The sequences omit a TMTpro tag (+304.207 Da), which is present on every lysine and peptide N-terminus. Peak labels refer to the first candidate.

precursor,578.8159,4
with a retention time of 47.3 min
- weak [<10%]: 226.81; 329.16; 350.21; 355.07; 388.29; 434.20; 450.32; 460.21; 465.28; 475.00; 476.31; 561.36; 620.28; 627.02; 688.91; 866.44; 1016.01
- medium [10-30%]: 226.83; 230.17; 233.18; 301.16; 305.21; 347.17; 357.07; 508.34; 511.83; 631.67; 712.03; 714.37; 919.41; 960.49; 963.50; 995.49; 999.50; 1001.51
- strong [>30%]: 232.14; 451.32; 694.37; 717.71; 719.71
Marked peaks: y2 at 232.14 | y3 at 347.17 | y4 at 434.20 | y5 at 620.28 | y8 at 919.41 | y8^2 at 460.21 | y14^3 at 631.67 | b3^2 at 476.31 | b4^2 at 511.83 | b7^3 at 465.28 | b11^3 at 627.02 | b13^3 at 694.37 | y3-H2O at 329.16 | b7-NH3^2 at 688.91 | cleaved tag at 305.21
Candidate sequences:
1. DKVASQRPAMWSN[+0.9840]GR, probability 99%
Modifications: deamidation on N13 | Elemental formula: C87[13C]14H164N26[15N]4O29S | Calculated monoisotopic mass: 2311.2352 Da | Matched intensity: 35% | Bonds covered: 8 of 14 | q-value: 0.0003 | Protein match: Prepilin-type N-terminal cleavage/methylation domain-containing protein (Bd2210, Q6ML13) | Position in protein: 158-172 | Precursor neutral mass: 2311.234 Da | Order taken from the database: K2-V3, S5-R7, P8-M10, G14-R15

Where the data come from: Enzyme: trypsin. Instrument = Orbitrap Fusion Lumos.